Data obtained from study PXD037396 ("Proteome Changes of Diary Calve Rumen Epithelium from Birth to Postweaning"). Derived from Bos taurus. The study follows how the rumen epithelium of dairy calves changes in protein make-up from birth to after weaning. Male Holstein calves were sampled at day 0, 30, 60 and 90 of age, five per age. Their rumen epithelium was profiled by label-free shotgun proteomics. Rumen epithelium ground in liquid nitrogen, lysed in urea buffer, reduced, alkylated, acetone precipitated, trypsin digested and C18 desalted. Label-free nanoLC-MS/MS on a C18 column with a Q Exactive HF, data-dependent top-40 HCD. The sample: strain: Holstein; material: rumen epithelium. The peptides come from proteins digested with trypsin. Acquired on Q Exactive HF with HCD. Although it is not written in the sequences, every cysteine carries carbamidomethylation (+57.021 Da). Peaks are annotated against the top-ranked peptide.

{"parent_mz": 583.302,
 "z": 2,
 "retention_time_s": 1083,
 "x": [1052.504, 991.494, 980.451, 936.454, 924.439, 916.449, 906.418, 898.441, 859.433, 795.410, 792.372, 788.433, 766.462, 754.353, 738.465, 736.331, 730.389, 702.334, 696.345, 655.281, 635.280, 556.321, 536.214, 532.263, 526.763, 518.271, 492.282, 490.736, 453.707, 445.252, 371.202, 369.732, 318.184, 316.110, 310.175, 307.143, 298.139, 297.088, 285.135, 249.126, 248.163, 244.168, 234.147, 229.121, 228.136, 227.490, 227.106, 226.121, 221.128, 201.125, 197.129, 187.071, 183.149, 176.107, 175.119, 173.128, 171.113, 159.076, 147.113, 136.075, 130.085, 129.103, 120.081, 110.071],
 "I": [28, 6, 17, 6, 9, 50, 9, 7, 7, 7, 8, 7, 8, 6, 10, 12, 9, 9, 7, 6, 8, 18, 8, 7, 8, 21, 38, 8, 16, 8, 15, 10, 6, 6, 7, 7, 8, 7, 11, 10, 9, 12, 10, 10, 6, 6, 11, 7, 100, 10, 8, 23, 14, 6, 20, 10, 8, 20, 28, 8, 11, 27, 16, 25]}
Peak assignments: none made
Likeliest peptide: no confident match
Observed mass: 1164.589 Da